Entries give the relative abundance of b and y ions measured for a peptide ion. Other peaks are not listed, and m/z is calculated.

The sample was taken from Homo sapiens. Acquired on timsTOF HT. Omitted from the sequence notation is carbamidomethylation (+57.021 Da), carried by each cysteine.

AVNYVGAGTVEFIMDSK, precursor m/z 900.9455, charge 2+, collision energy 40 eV
285.156  0.61 = b3
349.172  0.34 = y3
448.219  0.37 = b4
480.212  0.30 = y4
547.287  1.00 = b5
675.346  0.32 = b7
732.367  0.31 = b8
740.365  0.53 = y6
869.407  0.80 = y7
968.476  0.43 = y8
1061.526  0.48 = b11
1069.523  0.32 = y9
1126.545  0.45 = y10
1197.582  0.30 = y11
1254.604  0.37 = y12
1353.672  0.36 = y13
1516.735  0.56 = y14

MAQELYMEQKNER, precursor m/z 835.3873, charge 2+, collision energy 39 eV
331.143  0.62 = b3
418.204  0.96 = y3
674.358  0.63 = y5
736.333  0.81 = b6
803.401  0.44 = y6
934.441  1.00 = y7
1097.504  0.42 = y8
1339.631  0.32 = y10

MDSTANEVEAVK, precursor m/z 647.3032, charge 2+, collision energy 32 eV
246.181  0.52 = y2
247.075  0.28 = b2
446.261  0.42 = y4
506.192  0.54 = b5
545.329  0.84 = y5
620.234  0.60 = b6
674.372  0.22 = y6
749.277  0.33 = b7
788.415  0.69 = y7
859.452  1.00 = y8
960.500  0.41 = y9
977.388  0.44 = b9
1047.532  0.61 = y10
1048.425  0.41 = b10
1162.559  0.39 = y11

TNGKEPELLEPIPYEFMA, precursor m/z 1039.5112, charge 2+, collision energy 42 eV
530.257  1.00 = b5
756.352  0.31 = b7
757.323  0.71 = y6
869.436  0.21 = b8
967.459  0.34 = y8
982.520  0.34 = b9
1096.502  0.41 = y9
1322.670  0.40 = y11

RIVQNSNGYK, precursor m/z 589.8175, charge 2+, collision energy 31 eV
497.319  0.90 = b4
568.273  1.00 = y5
611.362  0.73 = b5
869.459  0.37 = b8
1032.522  0.32 = b9

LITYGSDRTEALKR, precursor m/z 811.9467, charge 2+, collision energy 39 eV
487.335  0.62 = y4
750.367  0.64 = b7
873.526  0.53 = y7
988.553  1.00 = y8
1448.774  0.98 = b13

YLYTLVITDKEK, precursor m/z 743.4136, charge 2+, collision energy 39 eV
276.155  0.92 = y2
277.155  1.00 = b2
440.218  0.80 = b3
519.277  0.38 = y4
541.266  0.42 = b4
620.325  0.61 = y5
733.409  0.51 = y6
753.418  0.82 = b6
832.477  0.31 = y7
945.562  0.57 = y8
967.550  0.92 = b8
1046.609  0.46 = y9
1209.672  0.57 = y10
1210.672  0.79 = b10

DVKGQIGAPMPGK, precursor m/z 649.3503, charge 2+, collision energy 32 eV
301.187  0.66 = y3
529.280  0.37 = y5
657.339  1.00 = y7
769.420  0.51 = b8
770.423  0.53 = y8
898.482  0.49 = y9
955.503  0.20 = y10
997.514  0.32 = b10
1083.598  0.28 = y11

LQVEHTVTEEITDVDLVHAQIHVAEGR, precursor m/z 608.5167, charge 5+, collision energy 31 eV
432.220  0.22 = y4
531.289  1.00 = y5
668.347  0.19 = y6
772.421  0.28 = y14^2
909.490  0.24 = y8
980.527  0.23 = y9

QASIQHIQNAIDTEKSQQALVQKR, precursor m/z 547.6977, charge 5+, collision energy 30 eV
431.272  0.73 = y3
510.765  1.00 = b9^2
528.278  0.60 = b5
530.341  0.39 = y4
593.357  0.96 = y10^2
643.425  0.39 = y5
657.878  0.71 = y11^2
708.402  0.90 = y12^2
710.863  0.55 = b13^2
714.462  0.61 = y6
765.915  0.43 = y13^2
842.521  0.71 = y7
914.997  0.61 = y16^2
970.579  0.32 = y8
1057.611  0.38 = y9
1185.706  0.52 = y10
1314.749  0.49 = y11

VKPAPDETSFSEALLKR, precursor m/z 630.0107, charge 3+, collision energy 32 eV
396.261  0.63 = b4
408.751  1.00 = y7^2
536.769  0.41 = b10^2
600.419  0.65 = y5
729.462  0.40 = y6
746.886  0.70 = y13^2
782.404  0.77 = y14^2
816.494  0.39 = y7
830.931  0.62 = y15^2
1050.594  0.31 = y9
1151.642  0.74 = y10
1280.684  0.30 = y11
1492.764  0.45 = y13

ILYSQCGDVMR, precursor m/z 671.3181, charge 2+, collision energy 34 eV
405.228  0.71 = y3
577.276  1.00 = y5
737.307  0.39 = y6
865.365  0.32 = y7
952.398  0.48 = y8
1115.461  0.68 = y9

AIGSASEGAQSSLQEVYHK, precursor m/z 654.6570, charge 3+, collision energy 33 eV
447.235  0.68 = y3
545.780  0.60 = y9^2
546.303  0.65 = y4
609.809  1.00 = y10^2
673.839  0.49 = y12^2
675.346  0.39 = y5
744.352  0.16 = b9
781.876  0.64 = y14^2
803.405  0.38 = y6
817.394  0.53 = y15^2
860.910  0.45 = y16^2
889.421  0.46 = y17^2
916.489  0.37 = y7
1003.521  0.27 = y8
1090.553  0.59 = y9
1218.611  0.17 = y10
1346.670  0.37 = y12

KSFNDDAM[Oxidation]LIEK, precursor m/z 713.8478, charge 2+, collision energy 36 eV
276.155  0.76 = y2
592.273  0.38 = b5
649.359  0.52 = y5
707.299  0.52 = b6
720.396  0.39 = y6
778.337  0.86 = b7
835.423  0.54 = y7
925.372  0.43 = b8
950.450  0.31 = y8
1038.456  1.00 = b9
1064.493  0.24 = y9
1151.540  0.22 = b10
1280.583  0.17 = b11
1298.593  0.39 = y11